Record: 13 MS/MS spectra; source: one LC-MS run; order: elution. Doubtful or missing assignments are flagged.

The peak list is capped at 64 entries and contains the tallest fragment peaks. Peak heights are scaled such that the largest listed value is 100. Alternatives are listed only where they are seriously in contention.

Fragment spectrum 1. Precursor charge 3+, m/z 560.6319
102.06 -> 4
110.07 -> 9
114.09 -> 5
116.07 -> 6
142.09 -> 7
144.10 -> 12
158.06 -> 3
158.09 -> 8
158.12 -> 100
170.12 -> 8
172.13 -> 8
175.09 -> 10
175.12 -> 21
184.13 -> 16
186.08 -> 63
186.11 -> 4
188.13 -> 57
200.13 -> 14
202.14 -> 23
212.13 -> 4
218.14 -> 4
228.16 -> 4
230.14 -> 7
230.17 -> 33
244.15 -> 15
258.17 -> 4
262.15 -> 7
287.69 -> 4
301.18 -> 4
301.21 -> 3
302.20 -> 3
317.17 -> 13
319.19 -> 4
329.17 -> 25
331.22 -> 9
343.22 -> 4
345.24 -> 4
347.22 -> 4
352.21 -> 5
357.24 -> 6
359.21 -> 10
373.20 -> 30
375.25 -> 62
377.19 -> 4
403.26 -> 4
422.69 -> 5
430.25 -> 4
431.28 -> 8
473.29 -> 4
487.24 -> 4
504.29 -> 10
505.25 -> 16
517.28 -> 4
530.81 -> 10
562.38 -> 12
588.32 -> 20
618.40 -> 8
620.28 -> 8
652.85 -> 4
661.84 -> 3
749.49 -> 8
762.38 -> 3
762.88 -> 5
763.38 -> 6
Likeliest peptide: (tmt)-EASAK(tmt)DDQW(ox)R
Match probability: 40%
Neutral mass: 1678.874 Da
Peak annotations:
- 230.17: whole tag
- 175.12: y(1)
- 588.32: b(4)
- 505.25: y(3)
- 530.81: b(6)++
- 359.21: b(1)
- 331.22: a(1)
- 620.28: y(4)
- 158.09: y(1)-NH3
- 102.06: imm. E
- 430.25: b(2)
- 377.19: y(2)
- 487.24: y(3)-H2O
- 517.28: b(3)
- 473.29: b(5)++

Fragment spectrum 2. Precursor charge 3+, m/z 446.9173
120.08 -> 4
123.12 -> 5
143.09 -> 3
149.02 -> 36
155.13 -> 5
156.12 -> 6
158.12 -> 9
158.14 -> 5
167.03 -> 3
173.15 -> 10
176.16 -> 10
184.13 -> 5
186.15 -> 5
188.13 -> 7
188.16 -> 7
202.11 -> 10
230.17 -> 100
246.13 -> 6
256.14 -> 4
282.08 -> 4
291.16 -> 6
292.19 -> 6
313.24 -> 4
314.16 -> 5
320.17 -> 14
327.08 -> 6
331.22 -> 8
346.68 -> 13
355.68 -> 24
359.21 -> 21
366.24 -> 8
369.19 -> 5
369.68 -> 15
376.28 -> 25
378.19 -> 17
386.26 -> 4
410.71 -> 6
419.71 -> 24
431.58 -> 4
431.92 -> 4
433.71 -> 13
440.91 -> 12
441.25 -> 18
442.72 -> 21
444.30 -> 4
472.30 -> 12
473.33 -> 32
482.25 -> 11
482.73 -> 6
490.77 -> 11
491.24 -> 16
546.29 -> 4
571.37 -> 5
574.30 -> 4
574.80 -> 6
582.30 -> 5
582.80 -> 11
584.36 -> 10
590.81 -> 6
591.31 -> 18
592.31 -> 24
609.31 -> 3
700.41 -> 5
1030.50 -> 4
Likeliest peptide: none found
Neutral mass: 1337.730 Da

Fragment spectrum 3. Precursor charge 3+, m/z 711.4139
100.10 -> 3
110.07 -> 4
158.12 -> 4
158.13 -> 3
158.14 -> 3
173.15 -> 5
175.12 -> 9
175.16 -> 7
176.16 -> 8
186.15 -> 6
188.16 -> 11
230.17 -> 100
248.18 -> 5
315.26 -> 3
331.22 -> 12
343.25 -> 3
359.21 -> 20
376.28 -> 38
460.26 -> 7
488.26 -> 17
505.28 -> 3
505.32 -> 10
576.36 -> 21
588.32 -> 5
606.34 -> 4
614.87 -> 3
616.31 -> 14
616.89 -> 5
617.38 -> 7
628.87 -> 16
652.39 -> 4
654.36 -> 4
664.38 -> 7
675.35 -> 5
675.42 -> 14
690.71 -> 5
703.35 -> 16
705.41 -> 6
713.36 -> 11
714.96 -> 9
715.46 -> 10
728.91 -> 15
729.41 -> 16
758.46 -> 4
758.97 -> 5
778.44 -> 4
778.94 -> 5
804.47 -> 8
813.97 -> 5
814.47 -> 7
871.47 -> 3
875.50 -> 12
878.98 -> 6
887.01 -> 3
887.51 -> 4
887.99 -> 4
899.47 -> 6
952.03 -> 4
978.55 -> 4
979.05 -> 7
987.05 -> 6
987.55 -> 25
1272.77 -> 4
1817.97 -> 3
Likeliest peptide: (tmt)-EEQSPVK(tmt)AEVAEK(tmt) as its M+1 isotope
Match probability: 99%
Elemental formula: C85[13C]12H162N19[15N]3O30
Neutral mass: 2131.220 Da (M+1 peak)
Peak annotations:
- 230.17: whole tag
- 376.28: y(1)
- 576.36: y(3)
- 359.21: b(1)
- 488.26: b(2)
- 628.87: b(7)++
- 703.35: b(4)
- 729.41: b(9)++ isotope
- 728.91: b(9)++
- 616.31: b(3)
- 675.42: y(4)
- 875.50: y(6)
- 331.22: a(1)
- 505.32: y(2)
- 804.47: y(5)
- 460.26: a(2)
- 617.38: y(7)++ isotope
- 664.38: b(8)++
- 899.47: b(6)
- 705.41: parent-NH3+++
- 778.94: b(10)++ isotope
- 616.89: y(7)++
- 675.35: a(4)
- 588.32: a(3)
- 758.97: y(10)++ isotope
- 758.46: y(10)++
- 778.44: b(10)++
- 887.51: y(12)++ isotope
- 887.01: y(12)++
- 871.47: a(6)

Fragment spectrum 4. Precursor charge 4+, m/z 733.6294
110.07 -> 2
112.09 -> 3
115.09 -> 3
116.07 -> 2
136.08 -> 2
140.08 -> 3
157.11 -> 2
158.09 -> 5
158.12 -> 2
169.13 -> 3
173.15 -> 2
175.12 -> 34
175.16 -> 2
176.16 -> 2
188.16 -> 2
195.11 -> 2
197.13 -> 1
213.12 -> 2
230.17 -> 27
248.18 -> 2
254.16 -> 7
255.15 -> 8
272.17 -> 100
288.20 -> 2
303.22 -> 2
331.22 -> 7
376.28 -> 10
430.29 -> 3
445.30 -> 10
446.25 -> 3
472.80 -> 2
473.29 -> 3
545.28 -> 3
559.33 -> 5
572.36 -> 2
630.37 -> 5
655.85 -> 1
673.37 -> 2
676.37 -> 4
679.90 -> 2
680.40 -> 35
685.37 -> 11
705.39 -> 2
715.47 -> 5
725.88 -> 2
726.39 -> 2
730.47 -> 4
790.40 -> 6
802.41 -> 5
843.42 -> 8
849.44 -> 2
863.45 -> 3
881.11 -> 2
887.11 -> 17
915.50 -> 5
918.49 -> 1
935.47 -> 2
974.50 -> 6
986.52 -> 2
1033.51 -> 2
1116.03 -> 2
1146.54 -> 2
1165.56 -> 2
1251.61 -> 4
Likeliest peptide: (tmt)-TVEAC(cam)PVIREEGDNC(cam)QVK(tmt)DPR as its M+1 isotope
Match probability: 90%
Elemental formula: C116[13C]8H206N34[15N]2O41S2
Neutral mass: 2930.488 Da (M+1 peak)
Peak annotations:
- 272.17: y(2)
- 175.12: y(1)
- 230.17: whole tag
- 887.11: b(19)+++
- 445.30: internal K(tmt)D-CO
- 843.42: b(13)++
- 255.15: y(2)-NH3
- 331.22: b(1)
- 254.16: y(2)-H2O
- 790.40: b(5)
- 559.33: b(3)
- 630.37: b(4)
- 158.09: y(1)-NH3
- 473.29: internal K(tmt)D
- 112.09: imm. R-NH3
- 169.13: internal PV-CO
- 430.29: b(2)
- 157.11: y(1)-H2O
- 986.52: b(7)
- 572.36: internal VK(tmt)D
- 303.22: a(1)
- 197.13: internal PV

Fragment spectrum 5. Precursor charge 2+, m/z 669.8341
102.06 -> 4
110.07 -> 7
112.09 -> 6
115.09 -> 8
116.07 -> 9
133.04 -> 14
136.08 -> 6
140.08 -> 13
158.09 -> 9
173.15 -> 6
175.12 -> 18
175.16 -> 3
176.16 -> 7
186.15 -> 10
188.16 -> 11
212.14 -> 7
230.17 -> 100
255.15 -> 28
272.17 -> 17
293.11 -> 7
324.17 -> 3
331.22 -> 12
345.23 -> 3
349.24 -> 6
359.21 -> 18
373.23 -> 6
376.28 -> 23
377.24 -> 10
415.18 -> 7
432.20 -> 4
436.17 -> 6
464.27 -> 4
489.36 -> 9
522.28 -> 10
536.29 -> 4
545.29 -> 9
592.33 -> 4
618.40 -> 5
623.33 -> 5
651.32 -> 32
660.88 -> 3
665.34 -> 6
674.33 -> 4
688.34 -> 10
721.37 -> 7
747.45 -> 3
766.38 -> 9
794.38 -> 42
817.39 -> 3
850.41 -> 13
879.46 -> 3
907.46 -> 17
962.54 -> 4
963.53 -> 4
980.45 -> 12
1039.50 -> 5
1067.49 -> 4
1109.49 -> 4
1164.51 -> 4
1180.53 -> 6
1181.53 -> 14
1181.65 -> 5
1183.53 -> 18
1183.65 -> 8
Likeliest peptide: (tmt)-EYEE(me)LC(cam)PR
Match probability: 75%
Lower-ranked matches: (tmt)-EYE(me)ELC(cam)PR (15%)
The site of the modification is ambiguous.
Neutral mass: 1337.654 Da
Peak annotations (first sequence):
- 230.17: whole tag
- 794.38: b(4)
- 651.32: b(3)
- 255.15: y(2)-NH3
- 175.12: y(1)
- 359.21: b(1)
- 907.46: b(5)
- 272.17: y(2)
- 133.04: imm. C(cam)
- 331.22: a(1)
- 980.45: y(7)
- 522.28: b(2)
- 688.34: y(5)
- 158.09: y(1)-NH3
- 766.38: a(4)
- 545.29: y(4)
- 415.18: y(3)-NH3
- 112.09: imm. R-NH3
- 436.17: internal YEE(me)
- 136.08: imm. Y
- 623.33: a(3)
- 1039.50: a(6)
- 102.06: imm. E
- 432.20: y(3)
- 1067.49: b(6)
- 817.39: y(6)
- 879.46: a(5)

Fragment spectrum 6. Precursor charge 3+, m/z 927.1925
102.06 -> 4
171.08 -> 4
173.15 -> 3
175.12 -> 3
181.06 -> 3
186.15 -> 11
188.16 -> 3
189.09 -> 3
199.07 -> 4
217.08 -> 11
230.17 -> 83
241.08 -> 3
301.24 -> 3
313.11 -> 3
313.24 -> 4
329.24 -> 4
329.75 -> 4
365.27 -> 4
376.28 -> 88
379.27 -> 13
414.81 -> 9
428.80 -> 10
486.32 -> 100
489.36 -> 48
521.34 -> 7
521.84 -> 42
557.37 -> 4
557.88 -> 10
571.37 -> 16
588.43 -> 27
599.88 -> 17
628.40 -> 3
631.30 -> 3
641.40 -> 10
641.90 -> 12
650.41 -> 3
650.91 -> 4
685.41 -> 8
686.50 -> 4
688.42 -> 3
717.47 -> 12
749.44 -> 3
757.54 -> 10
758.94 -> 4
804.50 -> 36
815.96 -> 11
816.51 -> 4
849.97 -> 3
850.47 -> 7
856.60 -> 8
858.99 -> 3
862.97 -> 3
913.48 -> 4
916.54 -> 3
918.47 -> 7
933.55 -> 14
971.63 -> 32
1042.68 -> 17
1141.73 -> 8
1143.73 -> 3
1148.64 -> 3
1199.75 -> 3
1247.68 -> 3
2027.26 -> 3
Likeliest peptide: (tmt)-VK(tmt)AVN(deam)AVGTSENSQESEVIK(tmt) as its M+2 isotope
Match probability: 90%
Elemental formula: C111[13C]12H208N27[15N]3O41
Neutral mass: 2778.556 Da (M+2 peak)
Peak annotations:
- 486.32: b(5)++
- 376.28: y(1)
- 230.17: whole tag
- 489.36: y(2)
- 521.84: b(6)++
- 804.50: y(5)
- 971.63: b(5)
- 588.43: y(3)
- 599.88: b(8)++
- 1042.68: b(6)
- 571.37: b(7)++
- 933.55: y(6)
- 379.27: b(3)++
- 641.90: b(9)-H2O++ isotope
- 717.47: y(4)
- 217.08: internal SE
- 428.80: b(4)++
- 757.54: b(3)
- 641.40: b(9)-H2O++
- 1141.73: b(7)
- 685.41: b(10)-NH3++
- 856.60: b(4)
- 850.47: b(13)-NH3++
- 650.91: b(9)++ isotope
- 199.07: internal SE-H2O
- 686.50: b(2)
- 171.08: internal TS-H2O
- 102.06: imm. E
- 329.24: b(1)
- 858.99: b(13)++
- 849.97: b(13)-H2O++
- 650.41: b(9)++
- 301.24: a(1)
- 189.09: internal TS
- 1148.64: y(8)
- 749.44: b(11)-H2O++

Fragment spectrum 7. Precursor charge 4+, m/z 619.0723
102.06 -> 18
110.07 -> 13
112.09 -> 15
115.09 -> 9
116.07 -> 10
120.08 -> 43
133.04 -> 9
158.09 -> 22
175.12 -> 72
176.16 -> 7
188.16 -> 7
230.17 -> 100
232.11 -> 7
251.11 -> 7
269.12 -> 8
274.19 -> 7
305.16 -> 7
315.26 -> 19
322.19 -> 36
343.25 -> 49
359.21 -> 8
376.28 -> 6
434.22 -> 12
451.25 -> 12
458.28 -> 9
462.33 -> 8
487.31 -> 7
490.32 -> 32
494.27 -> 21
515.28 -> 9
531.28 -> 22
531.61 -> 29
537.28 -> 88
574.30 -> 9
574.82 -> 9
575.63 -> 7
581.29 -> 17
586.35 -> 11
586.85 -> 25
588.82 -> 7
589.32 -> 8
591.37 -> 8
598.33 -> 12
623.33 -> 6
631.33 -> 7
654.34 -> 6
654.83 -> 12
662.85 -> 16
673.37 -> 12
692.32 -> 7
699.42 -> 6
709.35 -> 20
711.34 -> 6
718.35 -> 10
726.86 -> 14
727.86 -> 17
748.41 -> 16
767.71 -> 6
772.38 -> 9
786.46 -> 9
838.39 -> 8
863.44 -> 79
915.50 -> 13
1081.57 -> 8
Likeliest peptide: (tmt)-LFEEDEREK(tmt)EQFC(cam)VR as its M+1 isotope
Match probability: 99%
Elemental formula: C102[13C]8H172N26[15N]2O34S
Neutral mass: 2472.260 Da (M+1 peak)
Peak annotations:
- 230.17: whole tag
- 537.28: y(10)+++
- 863.44: b(5)
- 175.12: y(1)
- 343.25: b(1)
- 120.08: imm. F
- 490.32: b(2)
- 158.09: y(1)-NH3
- 494.27: y(9)+++
- 709.35: y(5)
- 315.26: a(1)
- 102.06: imm. E
- 581.29: y(4)
- 662.85: y(8)++
- 748.41: b(4)
- 112.09: imm. R-NH3
- 598.33: y(7)++
- 434.22: y(3)
- 133.04: imm. C(cam)
- 591.37: a(3)
- 462.33: a(2)
- 838.39: y(6)
- 589.32: y(7)-H2O++
- 631.33: b(11)+++
- 274.19: y(2)
- 487.31: internal EK(tmt)
- 575.63: y(11)+++
- 692.32: y(5)-NH3
- 654.34: y(8)-NH3++

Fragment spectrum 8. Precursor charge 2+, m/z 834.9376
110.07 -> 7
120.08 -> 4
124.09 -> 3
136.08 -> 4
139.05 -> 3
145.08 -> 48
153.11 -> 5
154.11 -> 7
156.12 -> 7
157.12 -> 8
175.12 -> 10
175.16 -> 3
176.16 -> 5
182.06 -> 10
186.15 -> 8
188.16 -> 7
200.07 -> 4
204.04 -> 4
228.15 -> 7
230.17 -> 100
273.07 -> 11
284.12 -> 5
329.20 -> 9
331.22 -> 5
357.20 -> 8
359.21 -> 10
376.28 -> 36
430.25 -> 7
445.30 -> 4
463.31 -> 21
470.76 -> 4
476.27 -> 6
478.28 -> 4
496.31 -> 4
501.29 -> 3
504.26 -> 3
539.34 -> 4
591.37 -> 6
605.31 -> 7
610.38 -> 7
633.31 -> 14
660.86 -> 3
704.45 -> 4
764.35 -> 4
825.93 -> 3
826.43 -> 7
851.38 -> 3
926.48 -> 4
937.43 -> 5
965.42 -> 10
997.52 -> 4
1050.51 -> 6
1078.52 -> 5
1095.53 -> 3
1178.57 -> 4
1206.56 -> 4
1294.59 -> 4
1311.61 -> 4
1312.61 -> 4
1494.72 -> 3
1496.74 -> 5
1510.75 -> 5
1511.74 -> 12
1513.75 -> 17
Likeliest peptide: (tmt)-EFE(-h2o)M(ox)SNLQSK(tmt)
Match probability: 70%
Lower-ranked matches: (tmt)-EFEM(ox)S(-h2o)NLQSK(tmt) (15%)
The site of the modification is ambiguous.
Neutral mass: 1667.861 Da
Peak annotations (first sequence):
- 230.17: whole tag
- 376.28: y(1)
- 463.31: y(2)
- 359.21: b(1)
- 965.42: b(6)
- 826.43: parent-NH3++
- 591.37: y(3)
- 1050.51: a(7)
- 1078.52: b(7)
- 937.43: a(6)
- 331.22: a(1)
- 704.45: y(4)
- 445.30: y(2)-H2O
- 764.35: b(4)
- 1206.56: b(8)
- 1178.57: a(8)
- 120.08: imm. F
- 825.93: parent-H2O++
- 851.38: b(5)

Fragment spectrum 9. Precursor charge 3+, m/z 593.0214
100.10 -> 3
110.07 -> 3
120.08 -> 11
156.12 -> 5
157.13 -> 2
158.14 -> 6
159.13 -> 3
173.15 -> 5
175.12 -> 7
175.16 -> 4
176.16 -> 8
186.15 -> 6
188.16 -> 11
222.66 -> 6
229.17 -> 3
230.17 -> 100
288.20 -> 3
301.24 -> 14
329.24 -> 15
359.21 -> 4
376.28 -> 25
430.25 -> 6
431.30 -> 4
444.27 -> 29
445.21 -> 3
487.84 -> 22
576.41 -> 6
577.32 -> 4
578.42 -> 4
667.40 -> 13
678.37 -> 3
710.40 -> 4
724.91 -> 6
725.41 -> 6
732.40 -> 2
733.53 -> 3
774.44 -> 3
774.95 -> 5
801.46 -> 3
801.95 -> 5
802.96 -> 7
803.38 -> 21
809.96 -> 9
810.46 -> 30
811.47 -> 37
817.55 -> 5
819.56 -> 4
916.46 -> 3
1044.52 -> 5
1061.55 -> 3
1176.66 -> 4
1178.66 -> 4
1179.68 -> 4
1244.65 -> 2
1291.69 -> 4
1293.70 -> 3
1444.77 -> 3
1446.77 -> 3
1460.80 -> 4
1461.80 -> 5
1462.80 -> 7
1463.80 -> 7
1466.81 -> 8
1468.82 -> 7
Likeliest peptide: (tmt)-VDFD(-h2o)DIQK(tmt)K(tmt)
Match probability: 45%
Lower-ranked matches: (tmt)-VDFDD(-h2o)IQK(tmt)K(tmt) (45%)
The site of the modification is ambiguous.
Neutral mass: 1776.042 Da
Peak annotations (first sequence):
- 230.17: whole tag
- 444.27: b(2)
- 376.28: y(1)
- 487.84: y(4)++
- 803.38: b(5)
- 329.24: b(1)
- 301.24: a(1)
- 667.40: y(7)++
- 120.08: imm. F
- 725.41: y(8)++ isotope
- 724.91: y(8)++
- 1044.52: b(7)
- 431.30: y(3)++
- 733.53: y(2)
- 916.46: b(6)

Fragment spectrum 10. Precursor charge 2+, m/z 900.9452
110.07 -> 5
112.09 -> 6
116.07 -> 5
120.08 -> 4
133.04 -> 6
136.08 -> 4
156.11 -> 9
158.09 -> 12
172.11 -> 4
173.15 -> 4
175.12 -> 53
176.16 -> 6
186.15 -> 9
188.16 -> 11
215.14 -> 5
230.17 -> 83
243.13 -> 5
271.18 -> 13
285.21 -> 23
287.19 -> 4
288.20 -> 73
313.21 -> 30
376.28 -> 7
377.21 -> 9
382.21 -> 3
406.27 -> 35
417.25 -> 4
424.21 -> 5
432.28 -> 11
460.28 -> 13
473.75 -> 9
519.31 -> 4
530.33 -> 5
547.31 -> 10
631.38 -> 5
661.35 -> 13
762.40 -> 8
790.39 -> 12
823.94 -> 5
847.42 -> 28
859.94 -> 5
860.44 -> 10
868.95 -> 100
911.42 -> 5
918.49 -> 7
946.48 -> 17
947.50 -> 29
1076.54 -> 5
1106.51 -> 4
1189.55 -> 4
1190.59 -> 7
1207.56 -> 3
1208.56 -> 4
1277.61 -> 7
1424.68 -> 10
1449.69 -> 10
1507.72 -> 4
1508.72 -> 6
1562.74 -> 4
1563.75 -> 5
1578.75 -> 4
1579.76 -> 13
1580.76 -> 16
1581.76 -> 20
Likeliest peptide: (tmt)-M(ox)FSNQ(deam)GVC(cam)TLEIR
Match probability: 98%
Elemental formula: C73[13C]4H126N19[15N]O25S2
Neutral mass: 1799.876 Da
Peak annotations:
- 868.95: parent-CH4SO++
- 230.17: whole tag
- 288.20: y(2)
- 175.12: y(1)
- 947.50: y(8)
- 847.42: b(6)-CH4SO
- 946.48: b(7)-CH4SO
- 271.18: y(2)-NH3
- 460.28: b(2)-CH4SO
- 661.35: b(4)-CH4SO
- 790.39: b(5)-CH4SO
- 158.09: y(1)-NH3
- 547.31: b(3)-CH4SO
- 1424.68: y(12)
- 1449.69: b(11)-CH4SO
- 377.21: b(1)
- 1190.59: y(10)
- 1277.61: y(11)
- 133.04: imm. C(cam)
- 112.09: imm. R-NH3
- 911.42: b(6)
- 1076.54: y(9)
- 530.33: y(4)
- 631.38: y(5)
- 1106.51: b(8)-CH4SO
- 1208.56: b(9)-CH4SO isotope
- 120.08: imm. F
- 417.25: y(3)
- 1207.56: b(9)-CH4SO

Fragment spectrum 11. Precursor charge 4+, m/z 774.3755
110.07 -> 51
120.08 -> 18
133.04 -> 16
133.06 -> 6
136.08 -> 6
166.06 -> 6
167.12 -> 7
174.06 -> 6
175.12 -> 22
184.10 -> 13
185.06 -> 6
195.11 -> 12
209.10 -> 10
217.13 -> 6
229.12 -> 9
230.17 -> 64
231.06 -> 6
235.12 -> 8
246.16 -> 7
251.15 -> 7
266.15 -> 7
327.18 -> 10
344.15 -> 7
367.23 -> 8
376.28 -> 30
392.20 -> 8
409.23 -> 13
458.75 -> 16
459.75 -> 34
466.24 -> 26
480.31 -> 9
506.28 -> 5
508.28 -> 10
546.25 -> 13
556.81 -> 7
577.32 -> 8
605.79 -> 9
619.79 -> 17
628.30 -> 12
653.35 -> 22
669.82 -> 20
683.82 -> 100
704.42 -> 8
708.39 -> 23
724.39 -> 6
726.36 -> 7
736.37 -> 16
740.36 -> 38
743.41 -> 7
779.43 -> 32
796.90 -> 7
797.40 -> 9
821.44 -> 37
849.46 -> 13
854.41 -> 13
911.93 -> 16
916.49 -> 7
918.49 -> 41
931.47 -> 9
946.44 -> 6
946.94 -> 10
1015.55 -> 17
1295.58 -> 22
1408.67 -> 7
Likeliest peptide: (tmt)-TAREEDC(cam)FQILDDC(cam)PPPPAPFPHR
Match probability: 99%
Elemental formula: C133[13C]4H205N36[15N]O41S2
Neutral mass: 3093.473 Da
Peak annotations:
- 683.82: b(9)++
- 230.17: whole tag
- 110.07: imm. H
- 918.49: y(8)
- 740.36: b(10)++
- 821.44: y(7)
- 459.75: y(8)++
- 466.24: b(6)++
- 653.35: y(5)
- 175.12: y(1)
- 120.08: imm. F
- 619.79: b(8)++
- 1015.55: y(9)
- 911.93: b(13)++
- 133.04: imm. C(cam)
- 409.23: y(3)
- 546.25: b(7)++
- 854.41: b(12)++
- 195.11: internal PP
- 628.30: y(11)-NH3++
- 327.18: y(5)++
- 508.28: y(9)++
- 931.47: b(6)
- 797.40: b(11)++ isotope
- 229.12: internal LD
- 235.12: internal PH
- 392.20: y(3)-NH3
- 796.90: b(11)++
- 344.15: internal LDD
- 556.81: y(10)++
- 266.15: internal PPA
- 167.12: internal PP-CO
- 231.06: internal DD
- 724.39: y(6)

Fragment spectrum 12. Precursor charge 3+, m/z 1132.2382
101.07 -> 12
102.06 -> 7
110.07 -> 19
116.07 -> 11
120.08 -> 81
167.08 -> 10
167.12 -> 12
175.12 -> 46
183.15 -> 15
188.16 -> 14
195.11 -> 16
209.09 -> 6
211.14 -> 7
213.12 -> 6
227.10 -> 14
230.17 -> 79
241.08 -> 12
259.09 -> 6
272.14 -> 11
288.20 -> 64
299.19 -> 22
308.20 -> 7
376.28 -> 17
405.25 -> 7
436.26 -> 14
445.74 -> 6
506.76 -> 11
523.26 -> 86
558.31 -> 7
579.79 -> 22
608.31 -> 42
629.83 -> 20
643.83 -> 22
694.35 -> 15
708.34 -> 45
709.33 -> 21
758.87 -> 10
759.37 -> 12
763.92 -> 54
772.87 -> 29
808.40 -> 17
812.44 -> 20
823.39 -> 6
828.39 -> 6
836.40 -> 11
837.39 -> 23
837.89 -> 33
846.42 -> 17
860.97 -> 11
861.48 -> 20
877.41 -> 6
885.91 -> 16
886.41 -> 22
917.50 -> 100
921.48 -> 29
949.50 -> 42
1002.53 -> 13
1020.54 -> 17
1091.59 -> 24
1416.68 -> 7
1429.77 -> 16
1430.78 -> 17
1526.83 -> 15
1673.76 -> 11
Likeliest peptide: (tmt)-RGGGGSGGGGTQGAEEEPPPPLQAVLVADSFNR as its M+1 isotope
Match probability: 99%
Elemental formula: C141[13C]4H230N43[15N]O50
Neutral mass: 3393.693 Da (M+1 peak)
Peak annotations:
- 523.26: y(4)
- 120.08: imm. F
- 230.17: whole tag
- 763.92: y(14)++
- 175.12: y(1)
- 708.34: b(15)++
- 608.31: b(13)++
- 837.89: b(17)++ isotope
- 921.48: y(8)
- 772.87: b(16)++
- 1091.59: y(10)
- 837.39: b(17)++
- 643.83: b(14)++
- 886.41: b(18)++ isotope
- 579.79: b(12)++
- 709.33: y(6)
- 861.48: y(16)++ isotope
- 812.44: y(15)++
- 1430.78: y(13) isotope
- 1020.54: y(9)
- 808.40: y(7)
- 1429.77: y(13)
- 885.91: b(18)++
- 195.11: internal PP
- 183.15: internal PL-CO
- 1526.83: y(14)
- 227.10: internal EP
- 436.26: internal PPLQ
- 1002.53: y(9)-H2O
- 167.12: internal PP-CO
- 101.07: imm. Q
- 241.08: internal EE-H2O
- 860.97: y(16)++
- 1673.76: b(17)
- 272.14: y(2)-NH3
- 506.76: b(11)-H2O++
- 405.25: internal PPPL
- 308.20: internal PPL
- 211.14: internal PL
- 102.06: imm. E
- 209.09: internal EP-H2O
- 259.09: internal EE
- 828.39: b(17)-H2O++

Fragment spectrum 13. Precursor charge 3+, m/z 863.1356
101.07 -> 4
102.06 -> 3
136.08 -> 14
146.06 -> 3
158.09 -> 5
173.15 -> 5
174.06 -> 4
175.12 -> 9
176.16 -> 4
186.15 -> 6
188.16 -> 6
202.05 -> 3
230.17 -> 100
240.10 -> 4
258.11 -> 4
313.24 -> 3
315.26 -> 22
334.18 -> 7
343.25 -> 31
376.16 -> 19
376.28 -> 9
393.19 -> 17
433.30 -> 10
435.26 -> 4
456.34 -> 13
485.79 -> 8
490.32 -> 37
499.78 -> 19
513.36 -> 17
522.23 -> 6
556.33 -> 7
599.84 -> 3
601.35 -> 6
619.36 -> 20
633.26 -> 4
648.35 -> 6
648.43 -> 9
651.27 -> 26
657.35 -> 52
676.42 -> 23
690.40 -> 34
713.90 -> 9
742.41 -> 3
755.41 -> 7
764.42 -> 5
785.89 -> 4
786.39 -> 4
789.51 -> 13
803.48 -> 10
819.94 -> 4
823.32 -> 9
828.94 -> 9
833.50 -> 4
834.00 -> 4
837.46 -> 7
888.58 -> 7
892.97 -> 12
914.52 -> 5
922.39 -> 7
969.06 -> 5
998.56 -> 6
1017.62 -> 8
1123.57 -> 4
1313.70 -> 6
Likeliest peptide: (tmt)-ILGYIVEYQK(tmt)VGDEEW(diox)R
Match probability: 90%
Elemental formula: C113[13C]8H185N25[15N]2O35
Neutral mass: 2586.385 Da
Peak annotations:
- 230.17: whole tag
- 343.25: b(1)
- 651.27: y(4)
- 676.42: b(4)
- 315.26: a(1)
- 376.16: y(2)-NH3
- 393.19: y(2)
- 513.36: b(3)
- 136.08: imm. Y
- 789.51: b(5)
- 456.34: b(2)
- 175.12: y(1)
- 823.32: y(6)
- 648.43: a(4)
- 1017.62: b(7)
- 888.58: b(6)
- 334.18: internal LGY
- 922.39: y(7)
- 522.23: y(3)
- 158.09: y(1)-NH3
- 969.06: b(13)++
- 786.39: y(10)++ isotope
- 834.00: b(10)++ isotope
- 785.89: y(10)++
- 101.07: imm. Q
- 833.50: b(10)++
- 633.26: y(4)-H2O
- 102.06: imm. E

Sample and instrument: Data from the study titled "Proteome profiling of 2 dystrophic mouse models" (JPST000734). Species sampled: Mus musculus. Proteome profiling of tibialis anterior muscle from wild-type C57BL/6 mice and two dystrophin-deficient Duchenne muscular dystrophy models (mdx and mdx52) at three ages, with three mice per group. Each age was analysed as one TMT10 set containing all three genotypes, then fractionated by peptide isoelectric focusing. The sample: strain: C57BL/6 background; material: tibialis anterior muscle; health: mixed: healthy and Duchenne muscular dystrophy models; time: 16 weeks of age; multiplexed genotypes: wild type, mdx, mdx52 (3 mice each); fraction: IEF fraction 47. Protease used: trypsin. Peptides were fragmented with HCD and the spectra were recorded on Q Exactive.